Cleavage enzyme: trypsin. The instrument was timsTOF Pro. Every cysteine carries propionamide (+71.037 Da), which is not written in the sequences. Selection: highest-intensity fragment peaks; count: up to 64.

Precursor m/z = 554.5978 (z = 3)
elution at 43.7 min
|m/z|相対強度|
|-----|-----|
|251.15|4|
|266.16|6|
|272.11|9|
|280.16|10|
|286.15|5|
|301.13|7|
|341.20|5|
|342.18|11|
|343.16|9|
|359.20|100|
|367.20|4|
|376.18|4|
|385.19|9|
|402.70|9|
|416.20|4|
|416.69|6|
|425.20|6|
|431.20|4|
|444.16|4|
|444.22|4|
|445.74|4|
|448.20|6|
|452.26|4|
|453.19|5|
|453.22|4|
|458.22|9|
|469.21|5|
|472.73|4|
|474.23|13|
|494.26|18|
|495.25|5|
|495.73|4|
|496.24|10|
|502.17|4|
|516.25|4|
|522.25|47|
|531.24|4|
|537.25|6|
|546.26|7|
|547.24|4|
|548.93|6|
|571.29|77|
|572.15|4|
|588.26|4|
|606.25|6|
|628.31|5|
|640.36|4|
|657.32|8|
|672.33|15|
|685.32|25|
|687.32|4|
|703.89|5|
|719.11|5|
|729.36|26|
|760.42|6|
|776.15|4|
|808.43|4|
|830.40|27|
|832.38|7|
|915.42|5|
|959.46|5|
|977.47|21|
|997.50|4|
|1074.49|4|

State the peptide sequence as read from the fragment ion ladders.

Precursor at m/z 554.5978 and 3+, hence neutral mass 1660.772 Da.

y ladder (C-terminus first), start = water + proton (19.018):
y? 359.20: +340.18 = a gap of unknown composition
y? 474.23: +115.03 = D
y? 571.29: +97.06 = P
y? 672.33: +101.04 = T
y? 729.36: +57.03 = G
y? 830.40: +101.04 = T
y? 977.47: +147.07 = F
The gap from the last y ion to the whole peptide (MH+) is 684.31, which corresponds to a gap of unknown composition

The b series goes from the N-terminus, and its starting value is a proton (1.007):
b2 272.11: +271.10 = a gap, perhaps C(+71.04) + P
b3 385.19: +113.08 = L/I
b4 522.25: +137.06 = H
b5 685.32: +163.07 = Y
b6 832.38: +147.06 = F

Partial sequence: [271.10 Da]LHYFTGTPD[340.18 Da]. L stands for leucine or isoleucine, which have the same mass.

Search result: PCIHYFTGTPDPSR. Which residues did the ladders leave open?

271.10: PC(+71.04), 271.099 by calculation
340.18: PSR, 340.186 by calculation
Calculated mass 1660.767 Da; observed 1660.772 Da.

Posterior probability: 99%
Explained peaks:
  359.20 y3
  571.29 y5
  522.25 b4
  830.40 y8
  729.36 y7
  685.32 b5
  977.47 y9
  494.26 a4
  672.33 y6
  474.23 y4
  342.18 y3-NH3
  343.16 b5^2
  458.22 b7-H2O^2
  385.19 b3
  272.11 b2
  657.32 a5
  832.38 b6
  546.26 b9^2
  301.13 internal-HY
  537.25 b9-H2O^2
  425.20 internal-CIH
  448.20 internal-HYF
  548.93 parent-NH3^3
  416.69 b6^2
  469.21 internal-YFTG
  959.46 y9-H2O
  286.15 y5^2
  915.42 b7-H2O
  588.26 internal-CIHY
  687.32 y12-NH3^2
  495.73 b8^2
  251.15 internal-IH